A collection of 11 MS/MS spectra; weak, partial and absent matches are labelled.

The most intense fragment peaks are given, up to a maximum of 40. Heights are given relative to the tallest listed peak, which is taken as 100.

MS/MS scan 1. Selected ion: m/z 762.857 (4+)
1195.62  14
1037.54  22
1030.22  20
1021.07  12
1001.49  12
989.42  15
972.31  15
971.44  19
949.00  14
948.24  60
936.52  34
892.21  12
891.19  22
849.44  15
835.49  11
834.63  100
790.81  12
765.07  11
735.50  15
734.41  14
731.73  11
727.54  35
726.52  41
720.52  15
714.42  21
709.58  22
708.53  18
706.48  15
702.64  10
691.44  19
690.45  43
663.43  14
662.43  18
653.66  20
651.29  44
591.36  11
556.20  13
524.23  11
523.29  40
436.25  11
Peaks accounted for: none
Proposed peptide: unassigned

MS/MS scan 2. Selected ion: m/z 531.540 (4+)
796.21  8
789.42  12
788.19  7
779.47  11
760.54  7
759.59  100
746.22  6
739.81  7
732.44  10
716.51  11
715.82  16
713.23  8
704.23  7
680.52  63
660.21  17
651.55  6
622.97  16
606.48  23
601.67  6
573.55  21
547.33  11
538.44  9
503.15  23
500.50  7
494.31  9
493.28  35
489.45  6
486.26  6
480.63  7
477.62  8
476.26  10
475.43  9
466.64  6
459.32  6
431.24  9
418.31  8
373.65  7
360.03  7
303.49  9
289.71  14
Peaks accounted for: 476.26 -> y4; 547.33 -> y5 +A; 789.42 -> y7 +EL; 573.55 -> y10(2+) +DIK; 622.97 -> y11(2+) +V; 680.52 -> y12(2+) +D; 715.82 -> y13(2+) +A; 759.59 -> y14(2+) +S; 493.28 -> b4; 606.48 -> b5 +L; 732.44 -> b13(2+); 538.44 -> b10-H2O(2+) or y15-H2O(3+); 494.31 -> b4+i
Proposed peptide: (cam)-GHQLLSADVDIKELAVETK
Certainty: 50%
Competing matches: GH(cam)QLLSADVDIKELAVETK [15%]
Positional isomers that this scan does not fully resolve.

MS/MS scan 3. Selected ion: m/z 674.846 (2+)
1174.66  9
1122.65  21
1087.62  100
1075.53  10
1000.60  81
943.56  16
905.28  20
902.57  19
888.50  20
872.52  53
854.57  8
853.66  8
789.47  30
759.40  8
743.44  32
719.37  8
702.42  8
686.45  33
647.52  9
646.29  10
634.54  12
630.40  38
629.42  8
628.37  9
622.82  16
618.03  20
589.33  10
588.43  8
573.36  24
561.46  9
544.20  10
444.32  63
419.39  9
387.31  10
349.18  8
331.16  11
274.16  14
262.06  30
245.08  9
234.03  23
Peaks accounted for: 274.16 -> y2 +VR; 387.31 -> y3 +L; 444.32 -> y4 +G; 630.40 -> y5 +E(cam); 743.44 -> y6 +L; 872.52 -> y7 +E; 943.56 -> y8 +A; 1000.60 -> y9 +G; 1087.62 -> y10 +S; 618.03 -> y11(2+) +F; 262.06 -> b2 +NF; 349.18 -> b3 +S; 719.37 -> b7; 905.28 -> b8 +E(cam); 1075.53 -> b10 +GL; 1174.66 -> b11 +V; 854.57 -> y7-H2O; 245.08 -> b2-NH3; 331.16 -> b3-H2O; 588.43 -> b6-H2O; 589.33 -> b6-NH3; 702.42 -> b7-NH3; 234.03 -> a2
Proposed peptide: NFSGAELE(cam)GLVR
Certainty: 70%

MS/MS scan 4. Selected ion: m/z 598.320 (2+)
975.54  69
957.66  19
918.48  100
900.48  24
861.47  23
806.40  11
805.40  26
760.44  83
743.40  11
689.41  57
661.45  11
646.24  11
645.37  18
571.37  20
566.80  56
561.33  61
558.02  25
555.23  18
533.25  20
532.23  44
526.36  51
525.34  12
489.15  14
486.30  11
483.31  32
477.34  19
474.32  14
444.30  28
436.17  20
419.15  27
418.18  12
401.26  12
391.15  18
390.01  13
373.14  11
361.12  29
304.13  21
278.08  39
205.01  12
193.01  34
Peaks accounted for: 361.12 -> y3 +TLK; 474.32 -> y4 +L; 561.33 -> y5 +S; 689.41 -> y6 +Q; 760.44 -> y7 +A; 861.47 -> y8 +T; 918.48 -> y9 +G; 975.54 -> y10 +G; 278.08 -> b2 +(cam)-YG; 436.17 -> b4 +GT; 743.40 -> y7-NH3; 900.48 -> y9-H2O; 418.18 -> b4-H2O; 419.15 -> b4-NH3; 489.15 -> b5-H2O; 193.01 -> a1
Proposed peptide: (cam)-YGGTAQSLTLK
Certainty: 60%

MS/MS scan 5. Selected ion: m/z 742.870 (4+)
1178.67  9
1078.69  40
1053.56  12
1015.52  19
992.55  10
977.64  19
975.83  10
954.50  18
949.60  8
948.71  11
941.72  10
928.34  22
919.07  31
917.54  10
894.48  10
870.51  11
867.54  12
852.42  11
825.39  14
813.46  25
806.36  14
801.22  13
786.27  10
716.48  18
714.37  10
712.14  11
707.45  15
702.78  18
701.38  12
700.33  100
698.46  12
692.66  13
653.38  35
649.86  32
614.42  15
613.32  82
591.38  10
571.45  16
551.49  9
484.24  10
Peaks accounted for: 613.32 -> y6; 700.33 -> y7 +S; 813.46 -> y8 +I; 1015.52 -> y10 +SD; 894.48 -> y18(2+); 653.38 -> b6; 591.38 -> b11(2+); 977.64 -> b19(2+); 1078.69 -> b21(2+) +SD; 1178.67 -> b23(2+) +IS; 919.07 -> b18-H2O(2+); 928.34 -> y9 or b18(2+); 614.42 -> y6+i; 701.38 -> y7+i
Proposed peptide: ARPSQLPEQSSSAQQN(deam)GSVSDISPVQAAK
Certainty: 75%
Competing matches: ARPSQLPEQSSSAQQ(deam)NGSVSDISPVQAAK [5%]; ARPSQLPEQSSSAQ(deam)QNGSVSDISPVQAAK [5%]
Positional isomers that this scan does not fully resolve.

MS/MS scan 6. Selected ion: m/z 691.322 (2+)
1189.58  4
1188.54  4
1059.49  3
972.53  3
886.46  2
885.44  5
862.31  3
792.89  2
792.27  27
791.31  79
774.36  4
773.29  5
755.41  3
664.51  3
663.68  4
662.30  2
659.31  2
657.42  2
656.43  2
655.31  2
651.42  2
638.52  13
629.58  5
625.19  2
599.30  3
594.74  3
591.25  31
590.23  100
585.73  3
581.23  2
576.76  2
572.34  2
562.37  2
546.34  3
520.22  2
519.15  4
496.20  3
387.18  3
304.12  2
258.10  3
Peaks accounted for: 496.20 -> y5; 791.31 -> y8 +PPT; 862.31 -> y9 +A; 519.15 -> b5; 590.23 -> b6 +A; 885.44 -> b9 +PPT; 972.53 -> b10 +S; 1059.49 -> b11 +S; 1188.54 -> b12 +E; 594.74 -> b12(2+); 638.52 -> b13(2+) +S; 304.12 -> y3-H2O; 773.29 -> y8-H2O; 572.34 -> b6-H2O; 562.37 -> a6; 591.25 -> b6+i; 792.27 -> y8+i; 886.46 -> b9+i
Proposed peptide: RSSSTAPPTSSESS isolated at M+1
Certainty: 90%
Monoisotopic mass: 1379.6165 Da | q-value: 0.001

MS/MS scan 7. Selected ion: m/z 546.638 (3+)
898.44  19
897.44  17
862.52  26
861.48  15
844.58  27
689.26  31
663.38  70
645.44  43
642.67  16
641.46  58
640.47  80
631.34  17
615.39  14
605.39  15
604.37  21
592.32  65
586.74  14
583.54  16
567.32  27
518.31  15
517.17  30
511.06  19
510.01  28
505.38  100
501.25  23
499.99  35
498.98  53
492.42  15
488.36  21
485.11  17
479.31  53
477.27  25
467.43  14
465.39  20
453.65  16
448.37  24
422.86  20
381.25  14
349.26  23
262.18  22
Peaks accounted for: 262.18 -> y2 +SR; 349.26 -> y3 +S; 448.37 -> y4 +V; 505.38 -> y5 +G; 592.32 -> y6 +S; 663.38 -> y7 +A; 381.25 -> b6(2+); 862.52 -> b7 +T; 567.32 -> b10(2+) +LAS; 645.44 -> b12(2+) +GV; 689.26 -> b13(2+) +S; 422.86 -> b7-H2O(2+); 479.31 -> b8-H2O(2+); 488.36 -> b8(2+) or y5-NH3
Proposed peptide: (cam)-LIYRASTLASGVSSR
Certainty: 60%

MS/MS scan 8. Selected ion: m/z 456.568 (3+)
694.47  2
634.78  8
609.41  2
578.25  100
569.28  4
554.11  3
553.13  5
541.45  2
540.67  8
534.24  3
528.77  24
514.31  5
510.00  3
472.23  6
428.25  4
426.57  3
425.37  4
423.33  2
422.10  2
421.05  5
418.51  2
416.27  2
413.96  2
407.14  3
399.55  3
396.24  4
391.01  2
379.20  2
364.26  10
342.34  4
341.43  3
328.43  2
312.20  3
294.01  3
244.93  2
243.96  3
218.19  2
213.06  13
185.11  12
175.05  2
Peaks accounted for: 175.05 -> y1 +R; 472.23 -> y7(2+); 528.77 -> y8(2+) +L; 578.25 -> y9(2+) +V; 634.78 -> y10(2+) +L; 213.06 -> b2 +VL; 312.20 -> b3 +V; 425.37 -> b4 +L; 185.11 -> a2
Proposed peptide: VLVLDD(cam)TNHER
Certainty: 45%
Competing matches: VLVLD(cam)DTNHER [25%]
Positional isomers that this scan does not fully resolve.

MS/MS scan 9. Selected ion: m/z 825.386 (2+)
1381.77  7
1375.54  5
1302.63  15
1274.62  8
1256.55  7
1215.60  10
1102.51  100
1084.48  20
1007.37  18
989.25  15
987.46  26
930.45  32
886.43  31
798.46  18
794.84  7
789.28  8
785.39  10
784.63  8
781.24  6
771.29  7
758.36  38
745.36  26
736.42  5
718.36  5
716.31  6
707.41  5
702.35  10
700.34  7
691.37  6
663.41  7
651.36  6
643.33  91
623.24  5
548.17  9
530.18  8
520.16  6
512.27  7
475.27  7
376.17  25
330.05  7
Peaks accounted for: none
Proposed peptide: unidentified

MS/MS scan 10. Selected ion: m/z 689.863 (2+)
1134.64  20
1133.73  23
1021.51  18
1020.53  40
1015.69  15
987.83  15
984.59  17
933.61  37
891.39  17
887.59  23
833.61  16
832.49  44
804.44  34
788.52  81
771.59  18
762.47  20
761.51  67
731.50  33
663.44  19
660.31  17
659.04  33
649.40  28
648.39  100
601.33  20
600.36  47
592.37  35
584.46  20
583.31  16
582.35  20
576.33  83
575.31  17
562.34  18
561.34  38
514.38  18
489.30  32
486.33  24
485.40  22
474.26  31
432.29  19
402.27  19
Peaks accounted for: 474.26 -> y4; 561.34 -> y5 +S; 648.39 -> y6 +S; 761.51 -> y7 +L; 832.49 -> y8 +A; 933.61 -> y9 +T; 1020.53 -> y10 +S; 1133.73 -> y11 +L; 731.50 -> b7; 600.36 -> b6-H2O; 887.59 -> b9-H2O; 562.34 -> y5+i; 601.33 -> b6-H2O+i; 649.40 -> y6+i; 762.47 -> y7+i; 833.61 -> y8+i; 1021.51 -> y10+i; 1134.64 -> y11+i
Proposed peptide: (cam)-TSLSTALSSGLER
Certainty: 55%

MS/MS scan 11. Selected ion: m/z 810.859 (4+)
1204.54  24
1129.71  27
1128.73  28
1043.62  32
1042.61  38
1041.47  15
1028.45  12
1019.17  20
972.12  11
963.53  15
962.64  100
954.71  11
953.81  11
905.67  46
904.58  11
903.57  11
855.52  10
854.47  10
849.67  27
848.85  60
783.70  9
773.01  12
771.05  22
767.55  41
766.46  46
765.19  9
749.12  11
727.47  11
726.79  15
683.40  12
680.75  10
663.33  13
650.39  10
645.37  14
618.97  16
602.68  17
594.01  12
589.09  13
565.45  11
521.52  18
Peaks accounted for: 618.97 -> y10(2+); 683.40 -> y11(2+) +E; 726.79 -> y12(2+) +S; 848.85 -> y14(2+) +DE; 905.67 -> y15(2+) +L; 962.64 -> y16(2+) +N; 1019.17 -> y17(2+) +I; 1028.45 -> y25(3+); 1041.47 -> b9; 521.52 -> b9(2+); 1204.54 -> b10 +Y; 602.68 -> b10(2+); 773.01 -> b13(2+) +INL
Proposed peptide: TGDQE(-h2o)ERQDYINLDESEAAAFDDEWRR
Certainty: 10%
Competing matches: TGDQEE(-h2o)RQDYINLDESEAAAFDDEWRR [10%]; T(-h2o)GDQEERQDYINLDESEAAAFDDEWRR [5%]; TGDQEERQD(-h2o)YINLDESEAAAFDDEWRR [5%]
Positional isomers that this scan does not fully resolve.

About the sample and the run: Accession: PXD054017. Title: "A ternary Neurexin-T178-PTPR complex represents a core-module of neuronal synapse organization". The study's record names Mus musculus and Rattus norvegicus. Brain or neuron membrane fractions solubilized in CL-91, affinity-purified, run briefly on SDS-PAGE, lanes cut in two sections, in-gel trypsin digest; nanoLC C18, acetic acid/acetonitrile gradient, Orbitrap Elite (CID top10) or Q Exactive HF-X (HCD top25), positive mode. Recorded for this sample: material: brain membrane fraction; treatment: affinity purification with anti-NRX1A; method: Orbitrap Elite, CID top10. For digestion, trypsin was used. MS2 resolution: low (0.5 m/z tolerance).